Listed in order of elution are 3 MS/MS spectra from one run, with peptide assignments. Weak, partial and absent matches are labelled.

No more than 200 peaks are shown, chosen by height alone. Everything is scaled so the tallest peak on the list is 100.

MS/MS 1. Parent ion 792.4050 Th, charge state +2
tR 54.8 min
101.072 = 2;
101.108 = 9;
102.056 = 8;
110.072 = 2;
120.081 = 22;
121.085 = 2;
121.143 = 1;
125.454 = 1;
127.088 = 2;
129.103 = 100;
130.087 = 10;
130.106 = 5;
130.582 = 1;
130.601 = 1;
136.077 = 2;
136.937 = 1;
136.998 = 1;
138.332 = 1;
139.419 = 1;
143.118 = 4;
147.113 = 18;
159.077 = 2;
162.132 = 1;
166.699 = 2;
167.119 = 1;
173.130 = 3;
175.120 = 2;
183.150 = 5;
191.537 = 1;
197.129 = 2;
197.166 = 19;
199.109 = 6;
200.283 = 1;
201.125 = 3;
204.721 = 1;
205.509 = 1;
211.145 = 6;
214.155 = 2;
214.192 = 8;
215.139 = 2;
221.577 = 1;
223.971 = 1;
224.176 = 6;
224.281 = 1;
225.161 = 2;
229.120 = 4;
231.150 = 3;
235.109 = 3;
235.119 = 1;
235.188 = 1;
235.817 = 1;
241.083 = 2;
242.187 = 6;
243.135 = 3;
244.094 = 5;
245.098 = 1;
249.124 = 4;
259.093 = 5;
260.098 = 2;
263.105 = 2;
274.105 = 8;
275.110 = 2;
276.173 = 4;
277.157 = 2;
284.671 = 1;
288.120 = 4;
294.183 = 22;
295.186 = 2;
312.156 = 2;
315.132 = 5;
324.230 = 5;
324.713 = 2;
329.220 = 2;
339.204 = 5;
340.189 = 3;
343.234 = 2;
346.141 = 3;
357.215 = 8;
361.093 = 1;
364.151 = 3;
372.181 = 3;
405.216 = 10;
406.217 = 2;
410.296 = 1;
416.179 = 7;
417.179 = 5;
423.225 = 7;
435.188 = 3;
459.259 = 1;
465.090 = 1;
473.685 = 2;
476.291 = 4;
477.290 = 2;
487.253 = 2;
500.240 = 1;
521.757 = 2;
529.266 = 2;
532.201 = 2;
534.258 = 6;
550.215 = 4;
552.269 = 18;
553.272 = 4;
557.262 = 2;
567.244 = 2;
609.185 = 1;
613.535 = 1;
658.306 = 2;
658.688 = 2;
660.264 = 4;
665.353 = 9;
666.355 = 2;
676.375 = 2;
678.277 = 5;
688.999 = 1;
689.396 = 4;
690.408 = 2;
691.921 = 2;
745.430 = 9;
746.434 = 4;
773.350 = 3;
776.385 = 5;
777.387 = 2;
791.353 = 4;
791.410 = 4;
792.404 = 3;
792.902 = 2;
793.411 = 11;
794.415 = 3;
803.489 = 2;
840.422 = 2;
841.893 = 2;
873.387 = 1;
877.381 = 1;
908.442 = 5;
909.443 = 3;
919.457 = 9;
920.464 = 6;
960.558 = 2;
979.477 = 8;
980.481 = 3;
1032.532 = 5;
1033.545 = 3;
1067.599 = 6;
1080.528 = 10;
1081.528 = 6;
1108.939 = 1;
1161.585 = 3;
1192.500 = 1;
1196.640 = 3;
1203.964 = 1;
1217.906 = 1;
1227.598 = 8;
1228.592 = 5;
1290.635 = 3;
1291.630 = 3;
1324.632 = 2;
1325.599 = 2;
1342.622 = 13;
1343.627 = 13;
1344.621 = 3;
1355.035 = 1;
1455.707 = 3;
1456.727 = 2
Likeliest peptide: KIDFTADQIEEFK, probability 99%
Elemental formula: C72H110N16O24 | Protein's organism: Homo sapiens
Assigned peaks: 101.072 = immonium Q, 101.108 = a1, 102.056 = immonium E, 120.081 = immonium F, 121.085 = immonium F 13C, 129.103 = y1-H2O, 130.087 = y1-NH3, 130.106 = y1-H2O 13C, 147.113 = y1, 201.125 = int. ID-CO, 214.192 = a2, 215.139 = int. IE-CO, 224.176 = b2-H2O, 225.161 = b2-NH3, 229.120 = int. ID, 235.109 = int. DF-CO, 241.083 = int. EE-H2O, 242.187 = b2, 243.135 = int. IE, 244.094 = int. DQ, 245.098 = int. DQ 13C, 249.124 = int. FT, 259.093 = int. EE, 260.098 = int. EE 13C, 263.105 = int. DF, 276.173 = y2-H2O, 277.157 = y2-NH3, 288.120 = int. TAD, 294.183 = y2, 295.186 = y2 13C, 315.132 = int. ADQ, 329.220 = a3, 339.204 = b3-H2O, 340.189 = b3-NH3, 346.141 = int. DFT-H2O, 357.215 = b3, 364.151 = int. DFT, 372.181 = int. IEE, 405.216 = y3-H2O, 406.217 = y3-H2O 13C, 416.179 = int. TADQ, 423.225 = y3, 435.188 = int. DFTA, 487.253 = b4-NH3, 500.240 = int. QIEE, 534.258 = y4-H2O, 552.269 = y4, 553.272 = y4 13C, 665.353 = y5, 666.355 = y5 13C, 676.375 = b6, 776.385 = y6-NH3, 777.387 = y6-NH3 13C, 792.404 = prec++, 792.902 = prec++ 13C, 908.442 = y7, 909.443 = y7 13C, 919.457 = b8, 920.464 = b8 13C, 979.477 = y8, 980.481 = y8 13C, 1032.532 = b9, 1080.528 = y9, 1081.528 = y9 13C, 1161.585 = b10, 1227.598 = y10, 1228.592 = y10 13C, 1290.635 = b11, 1291.630 = b11 13C, 1325.599 = y11-NH3, 1342.622 = y11, 1343.627 = y11 13C, 1344.621 = y11 13C2, 1455.707 = y12

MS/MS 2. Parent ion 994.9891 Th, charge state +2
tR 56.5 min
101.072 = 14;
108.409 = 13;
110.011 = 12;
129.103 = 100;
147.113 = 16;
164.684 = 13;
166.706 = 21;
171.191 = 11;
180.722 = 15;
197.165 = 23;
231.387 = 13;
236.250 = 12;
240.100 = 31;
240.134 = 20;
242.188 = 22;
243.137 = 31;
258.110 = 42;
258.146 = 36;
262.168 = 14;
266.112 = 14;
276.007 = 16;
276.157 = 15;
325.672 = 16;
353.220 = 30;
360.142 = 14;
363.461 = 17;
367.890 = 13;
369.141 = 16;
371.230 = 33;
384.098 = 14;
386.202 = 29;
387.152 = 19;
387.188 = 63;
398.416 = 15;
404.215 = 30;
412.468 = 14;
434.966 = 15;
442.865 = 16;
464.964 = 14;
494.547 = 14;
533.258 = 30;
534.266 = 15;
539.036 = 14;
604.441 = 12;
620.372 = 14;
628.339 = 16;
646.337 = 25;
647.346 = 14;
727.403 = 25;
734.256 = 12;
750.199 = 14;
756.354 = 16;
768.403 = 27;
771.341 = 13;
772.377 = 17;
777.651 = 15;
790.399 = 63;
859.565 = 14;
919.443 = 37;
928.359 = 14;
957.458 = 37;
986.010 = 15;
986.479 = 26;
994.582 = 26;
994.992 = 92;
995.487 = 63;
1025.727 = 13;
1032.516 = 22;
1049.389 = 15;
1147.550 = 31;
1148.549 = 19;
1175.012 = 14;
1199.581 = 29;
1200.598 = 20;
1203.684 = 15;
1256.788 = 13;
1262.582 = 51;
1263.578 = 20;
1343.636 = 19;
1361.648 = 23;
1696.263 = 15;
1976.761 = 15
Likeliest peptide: KLEQQ[Deamidated]VDDLEGSLEQEK, probability 55% or KLEQ[Deamidated]QVDDLEGSLEQEK, probability 45%
Assigned peaks for the first candidate: 101.072 = immonium Q, 129.103 = y1-H2O, 147.113 = y1, 240.100 = int. EQ-H2O, 242.188 = b2, 243.137 = int. LE, 258.110 = int. EQ, 258.146 = y2-H2O, 276.157 = y2, 353.220 = b3-H2O, 369.141 = int. EQQ[Deamidated]-H2O, 371.230 = b3, 386.202 = y3-H2O, 387.152 = int. EQQ[Deamidated], 387.188 = y3-NH3, 404.215 = y3, 533.258 = y4, 534.266 = y4 13C, 628.339 = b5, 646.337 = y5, 647.346 = y5 13C, 727.403 = b6, 772.377 = y7-H2O, 790.399 = y7, 919.443 = y8, 957.458 = b8, 986.479 = prec-NH3++, 994.992 = prec++, 995.487 = prec++ 13C, 1032.516 = y9, 1147.550 = y10, 1148.549 = y10 13C, 1199.581 = b10, 1262.582 = y11, 1263.578 = y11 13C, 1343.636 = b12, 1361.648 = y12

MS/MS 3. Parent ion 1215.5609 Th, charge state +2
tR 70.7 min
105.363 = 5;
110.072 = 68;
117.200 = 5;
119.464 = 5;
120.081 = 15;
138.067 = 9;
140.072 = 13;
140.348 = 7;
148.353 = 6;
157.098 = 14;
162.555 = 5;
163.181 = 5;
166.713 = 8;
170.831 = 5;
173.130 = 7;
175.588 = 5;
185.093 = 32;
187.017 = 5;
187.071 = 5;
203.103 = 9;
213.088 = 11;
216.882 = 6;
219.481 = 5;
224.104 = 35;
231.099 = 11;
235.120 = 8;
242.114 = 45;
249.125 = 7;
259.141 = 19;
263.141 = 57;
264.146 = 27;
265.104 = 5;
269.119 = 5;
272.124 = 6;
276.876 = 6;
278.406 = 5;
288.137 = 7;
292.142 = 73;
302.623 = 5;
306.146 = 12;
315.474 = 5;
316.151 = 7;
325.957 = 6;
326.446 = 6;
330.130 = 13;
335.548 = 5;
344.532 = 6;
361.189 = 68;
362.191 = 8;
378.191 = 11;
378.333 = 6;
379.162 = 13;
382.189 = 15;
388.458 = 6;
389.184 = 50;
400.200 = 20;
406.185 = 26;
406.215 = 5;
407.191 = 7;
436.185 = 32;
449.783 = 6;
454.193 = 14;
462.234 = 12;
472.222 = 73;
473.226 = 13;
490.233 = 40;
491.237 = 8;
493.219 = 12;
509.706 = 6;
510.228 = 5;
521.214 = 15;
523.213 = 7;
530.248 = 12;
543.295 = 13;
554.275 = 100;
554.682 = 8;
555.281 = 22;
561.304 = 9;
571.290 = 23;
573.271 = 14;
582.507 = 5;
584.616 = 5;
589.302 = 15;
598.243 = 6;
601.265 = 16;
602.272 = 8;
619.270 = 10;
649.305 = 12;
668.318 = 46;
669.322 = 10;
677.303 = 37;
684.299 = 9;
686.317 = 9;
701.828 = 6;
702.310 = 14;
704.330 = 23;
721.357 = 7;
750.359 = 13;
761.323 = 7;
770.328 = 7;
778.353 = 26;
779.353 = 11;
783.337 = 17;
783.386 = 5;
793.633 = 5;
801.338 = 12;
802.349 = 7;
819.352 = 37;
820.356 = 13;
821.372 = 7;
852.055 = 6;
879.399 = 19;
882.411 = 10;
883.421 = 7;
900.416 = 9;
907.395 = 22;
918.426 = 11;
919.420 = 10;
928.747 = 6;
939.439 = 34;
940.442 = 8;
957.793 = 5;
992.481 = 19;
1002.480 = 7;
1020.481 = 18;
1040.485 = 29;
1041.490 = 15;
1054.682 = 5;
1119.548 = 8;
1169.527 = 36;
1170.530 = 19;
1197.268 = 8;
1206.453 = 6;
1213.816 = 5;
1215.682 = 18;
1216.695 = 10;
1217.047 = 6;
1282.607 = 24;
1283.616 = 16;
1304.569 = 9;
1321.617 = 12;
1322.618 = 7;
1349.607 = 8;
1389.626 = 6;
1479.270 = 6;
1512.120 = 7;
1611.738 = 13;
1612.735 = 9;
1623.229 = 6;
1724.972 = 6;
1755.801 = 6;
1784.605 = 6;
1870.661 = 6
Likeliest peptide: ETPSGFTVDDVIQ[Deamidated]TGVDNPGHPF, probability 99%
Elemental formula: C107H156N26O39 | Protein's organism: Homo sapiens
Assigned peaks: 110.072 = immonium H, 120.081 = immonium F, 203.103 = a2, 213.088 = b2-H2O, 224.104 = int. PSG-H2O, 231.099 = b2, 242.114 = int. PSG, 263.141 = y2, 272.124 = int. GVD, 288.137 = int. GFT-H2O, 292.142 = int. PGH, 306.146 = int. GFT, 316.151 = int. TVD, 330.130 = int. VDD, 382.189 = y3-H2O, 389.184 = int. PSGF, 400.200 = y3, 406.185 = int. NPGH, 407.191 = int. NPGH 13C, 454.193 = b5-H2O, 490.233 = int. PSGFT, 491.237 = int. PSGFT 13C, 554.275 = y5, 555.281 = y5 13C, 589.302 = int. PSGFTV, 601.265 = b6-H2O, 602.272 = b6-H2O 13C, 619.270 = b6, 668.318 = y6, 669.322 = y6 13C, 702.310 = b7-H2O, 882.411 = y8, 883.421 = y8 13C, 939.439 = y9, 940.442 = y9 13C, 1040.485 = y10, 1041.490 = y10 13C, 1169.527 = y11, 1170.530 = y11 13C, 1282.607 = y12, 1283.616 = y12 13C, 1611.738 = y15, 1612.735 = y15 13C

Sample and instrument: Organism of origin: Homo sapiens. Sample conditions: clinical group: histologically normal; time: adult; material: heart; extract: basic reversed-phase peptide fractionation; method: basic reversed-phase fractionation, LTQ Orbitrap Velos; fraction: 15. Peptide fragmentation: HCD.